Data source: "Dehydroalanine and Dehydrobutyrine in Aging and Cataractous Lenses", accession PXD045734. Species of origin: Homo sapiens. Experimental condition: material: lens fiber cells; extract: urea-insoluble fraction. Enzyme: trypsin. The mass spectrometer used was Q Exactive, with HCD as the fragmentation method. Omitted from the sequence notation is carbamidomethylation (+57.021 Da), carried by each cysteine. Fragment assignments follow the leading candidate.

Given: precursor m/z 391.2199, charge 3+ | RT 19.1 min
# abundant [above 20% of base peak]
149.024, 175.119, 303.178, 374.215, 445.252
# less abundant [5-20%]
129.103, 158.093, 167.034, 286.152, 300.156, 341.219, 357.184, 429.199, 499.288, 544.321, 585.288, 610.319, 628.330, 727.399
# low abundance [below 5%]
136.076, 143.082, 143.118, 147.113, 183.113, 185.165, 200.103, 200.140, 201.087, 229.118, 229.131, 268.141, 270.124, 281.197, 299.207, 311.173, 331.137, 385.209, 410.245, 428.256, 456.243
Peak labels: 175.119 = y1 +R, 303.178 = y3 +GA, 374.215 = y4 +A, 445.252 = y5 +A, 544.321 = y6 +V, 200.140 = b2 +AK, 299.207 = b3 +V, 499.288 = b5 +EA, 628.330 = b6 +E, 727.399 = b7 +V, 158.093 = y1-NH3, 229.131 = y2-NH3, 286.152 = y3-NH3, 357.184 = y4-NH3, 183.113 = b2-NH3, 281.197 = b3-H2O, 410.245 = b4-H2O, 610.319 = b6-H2O, 143.082 = AA internal, 200.103 = AAG internal, 201.087 = EA internal, 229.118 = VE internal, 300.156 = VEA internal, 429.199 = VEAE internal
Assignment: AKVEAEVAAGAR, probability 99%
Modified residues: none | Elemental formula: C49H86N16O17 | Monoisotopic mass: 1170.6357 Da | Intensity explained: 61% | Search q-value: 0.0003 | Protein: Periaxin (PRX, Q9BXM0) | Location: 217-228 | Protein's organism: Homo sapiens | Order not fixed by the main ion series: A1-K2, E4-A5, G10-A11